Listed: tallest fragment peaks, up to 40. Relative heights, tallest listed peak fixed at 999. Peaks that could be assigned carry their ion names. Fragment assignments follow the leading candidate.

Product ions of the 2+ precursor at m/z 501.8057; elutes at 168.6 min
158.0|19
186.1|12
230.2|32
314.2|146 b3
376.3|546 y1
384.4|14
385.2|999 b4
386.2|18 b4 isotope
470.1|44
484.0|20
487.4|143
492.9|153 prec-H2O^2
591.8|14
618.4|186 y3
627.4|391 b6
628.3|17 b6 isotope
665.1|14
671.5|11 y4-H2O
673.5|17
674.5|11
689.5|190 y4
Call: (+42.01)-ATVAEIK(+229.16)
Probability: 50%
Close rivals: (+42.01)-ATVAELK(+229.16) - 40%
Leucine and isoleucine cannot be told apart here.
Precursor neutral mass: 1001.597 Da

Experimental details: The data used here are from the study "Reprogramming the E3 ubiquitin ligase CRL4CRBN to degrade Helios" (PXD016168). Species sampled: Homo sapiens. Sample details: run type: fraction series; strain: Jurkat; material: cells; health: T-cell acute lymphoblastic leukemia cell line; time: 4 hours; tmt channels: vehicle (DMSO) x3, ALV1 1 µM, ALV2 1 µM; fraction: 12. Enzymatic digestion was performed using trypsin. Instrument = Orbitrap Fusion Lumos; fragmentation = CID. The fragment scans are low resolution (about ±0.5 m/z).